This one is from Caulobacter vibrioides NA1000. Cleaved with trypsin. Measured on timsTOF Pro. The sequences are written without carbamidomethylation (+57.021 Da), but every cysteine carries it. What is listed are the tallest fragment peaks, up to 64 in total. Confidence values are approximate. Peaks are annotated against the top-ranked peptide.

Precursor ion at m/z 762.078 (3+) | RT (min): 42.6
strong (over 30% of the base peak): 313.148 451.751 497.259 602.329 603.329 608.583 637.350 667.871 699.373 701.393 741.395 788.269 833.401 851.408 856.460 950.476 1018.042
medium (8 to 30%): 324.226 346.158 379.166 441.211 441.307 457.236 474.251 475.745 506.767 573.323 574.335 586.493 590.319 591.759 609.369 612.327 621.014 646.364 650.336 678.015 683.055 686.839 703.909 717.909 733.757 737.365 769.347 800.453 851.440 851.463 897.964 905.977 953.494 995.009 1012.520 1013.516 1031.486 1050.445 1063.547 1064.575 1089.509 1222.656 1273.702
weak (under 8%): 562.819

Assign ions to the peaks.
313.148 int PSQ; 324.226 int PLL; 346.158 y3; 457.236 y4-NH3; 474.251 y4; 475.745 y8++; 497.259 b9-H2O++; 573.323 y5; 602.329 b11-H2O++; 637.350 y11++; 667.871 b12++; 699.373 b6; 701.393 y12++; 833.401 y7-H2O; 851.408 y7; 856.460 b15++; 905.977 b16++; 950.476 y8; 1063.547 y9; 1064.575 y19++; 1273.702 y11

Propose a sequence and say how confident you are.
RVNLTDPSQPLLVDYVKPTE - firm

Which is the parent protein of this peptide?
Thiazole synthase (thiG, B8GWN0), residues 60 to 79.